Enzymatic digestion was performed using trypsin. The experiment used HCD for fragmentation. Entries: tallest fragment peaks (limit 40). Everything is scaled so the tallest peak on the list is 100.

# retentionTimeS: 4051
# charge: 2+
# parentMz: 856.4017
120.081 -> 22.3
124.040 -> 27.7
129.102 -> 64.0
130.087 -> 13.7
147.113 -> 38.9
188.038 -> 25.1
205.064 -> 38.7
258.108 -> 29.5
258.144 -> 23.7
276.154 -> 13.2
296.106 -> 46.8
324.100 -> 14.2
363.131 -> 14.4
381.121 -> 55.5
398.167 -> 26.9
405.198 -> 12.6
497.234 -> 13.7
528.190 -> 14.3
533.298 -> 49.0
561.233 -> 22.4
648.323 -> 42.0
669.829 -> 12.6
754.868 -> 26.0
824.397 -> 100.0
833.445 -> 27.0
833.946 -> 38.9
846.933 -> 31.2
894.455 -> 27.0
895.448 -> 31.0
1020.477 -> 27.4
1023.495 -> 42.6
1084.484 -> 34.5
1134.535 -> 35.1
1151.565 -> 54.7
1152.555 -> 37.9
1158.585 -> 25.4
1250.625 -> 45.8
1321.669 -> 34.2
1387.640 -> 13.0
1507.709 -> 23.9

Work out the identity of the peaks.
147.113 -> y1 +K; 276.154 -> y2 +E; 405.198 -> y3 +E; 533.298 -> y4 +K; 648.323 -> y5 +D; 894.455 -> y7 +FV; 1023.495 -> y8 +E; 1151.565 -> y9 +Q; 1250.625 -> y10 +V; 1321.669 -> y11 +A; 1507.709 -> y13 +GE; 205.064 -> b2 +GM[Oxidation]; 561.233 -> b6; 129.102 -> y1-H2O; 130.087 -> y1-NH3; 258.144 -> y2-H2O; 1134.535 -> y9-NH3; 398.167 -> b5-CH4SO; 497.234 -> b6-CH4SO; 824.397 -> precursor-CH4SO²⁺; 258.108 -> int. QE; 120.081 -> immonium F

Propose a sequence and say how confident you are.
GM[Oxidation]GEAVQEFVDKEEK
Estimated confidence: 0.99
Probable second peptide in the scan: C[Carbamidomethyl]YGFVTM[Oxidation]STAEEATK, 2+, precursor 855.87. Ions: 324.100 -> b2; 381.121 -> b3; 528.190 -> b4; 1084.484 -> y10; 1387.640 -> y13